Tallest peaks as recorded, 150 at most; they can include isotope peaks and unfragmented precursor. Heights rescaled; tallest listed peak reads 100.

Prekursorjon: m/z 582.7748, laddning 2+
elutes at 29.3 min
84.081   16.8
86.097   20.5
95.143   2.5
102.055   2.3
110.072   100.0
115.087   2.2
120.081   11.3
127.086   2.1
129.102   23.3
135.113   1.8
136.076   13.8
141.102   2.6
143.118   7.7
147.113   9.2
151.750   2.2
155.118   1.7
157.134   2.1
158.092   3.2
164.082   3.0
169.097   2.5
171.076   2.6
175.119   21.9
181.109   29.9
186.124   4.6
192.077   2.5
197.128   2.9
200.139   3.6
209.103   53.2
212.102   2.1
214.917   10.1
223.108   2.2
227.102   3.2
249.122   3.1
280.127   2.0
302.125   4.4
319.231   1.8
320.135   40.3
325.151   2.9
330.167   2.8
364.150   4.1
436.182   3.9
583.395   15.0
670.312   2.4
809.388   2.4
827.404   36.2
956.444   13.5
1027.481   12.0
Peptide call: HAEPSGTFYR
P(correct): 0.80
Runners-up: -
Identified fragments:
imm. E 102.055
imm. H 110.072
imm. F 120.081
imm. Y 136.076
y1-NH3 158.092
y1 175.119
a2 181.109
b2 209.103
internal-EP 227.102
internal-TF 249.122
b3-H2O 320.135
y7-H2O 809.388
y7 827.404
y8 956.444
y9 1027.481

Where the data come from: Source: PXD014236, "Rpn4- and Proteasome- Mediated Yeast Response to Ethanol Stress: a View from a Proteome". organism=Saccharomyces cerevisiae. Conditions of this sample: medium: YPD. The digestion used trypsin. MS used: Q Exactive HF.